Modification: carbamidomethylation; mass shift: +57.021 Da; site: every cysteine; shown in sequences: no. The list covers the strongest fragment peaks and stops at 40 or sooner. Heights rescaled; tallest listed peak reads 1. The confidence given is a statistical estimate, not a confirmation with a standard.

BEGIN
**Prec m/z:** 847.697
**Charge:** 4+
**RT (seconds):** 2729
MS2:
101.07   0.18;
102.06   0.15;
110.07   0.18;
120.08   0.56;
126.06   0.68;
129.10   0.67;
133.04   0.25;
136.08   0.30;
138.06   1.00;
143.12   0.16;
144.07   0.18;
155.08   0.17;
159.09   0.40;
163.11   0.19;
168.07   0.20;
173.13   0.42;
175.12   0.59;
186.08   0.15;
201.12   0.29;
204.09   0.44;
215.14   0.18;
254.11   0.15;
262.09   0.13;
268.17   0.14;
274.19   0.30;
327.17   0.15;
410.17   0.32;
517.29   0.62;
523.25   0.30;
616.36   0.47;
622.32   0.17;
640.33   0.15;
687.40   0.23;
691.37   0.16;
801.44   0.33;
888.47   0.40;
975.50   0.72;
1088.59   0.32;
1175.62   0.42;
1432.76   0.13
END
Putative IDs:
1. ESGPGLVKPSQTLSLTCTVSGLSLSSNAVGWVR - 90%
Molecular formula: C146H243N41O49S
Calculated monoisotopic mass: 3386.7504 Da
Explained intensity: 61%
Bonds covered: 13 of 32
From protein: Ig-like domain-containing protein (A0A3Q2HY39)
Position in protein: 25-57
Protein's organism: Equus caballus
Measured neutral mass: 3386.759 Da
Fragment assignments: imm. Q (101.07), a1 (102.06), imm. C(cam) (133.04), int GP (155.08), imm. W (159.09), int LS-CO (173.13), y1 (175.12), int LS (201.12), int TL (215.14), int TC (262.09), int PGL (268.17), y2 (274.19), b5-H2O (410.17), y4 (517.29), b6-H2O (523.25), y5 (616.36), b7-H2O (622.32), b7 (640.33), y6 (687.40), b14++ (691.37), y7 (801.44), y8 (888.47), y9 (975.50), y10 (1088.59), y11 (1175.62), y14 (1432.76)

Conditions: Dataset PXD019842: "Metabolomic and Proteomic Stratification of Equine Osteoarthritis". The sample analysed here came from Equus caballus. Synovial fluid from horses with varying osteoarthritis severity was analysed by label-free proteomics, both native and after ProteoMiner depletion. The study aims to find protein markers that stratify osteoarthritis severity. Recorded for this sample: material: synovial fluid; extract: native (no depletion). Peptides were produced with trypsin as the protease. Mass spectrometer: Q Exactive.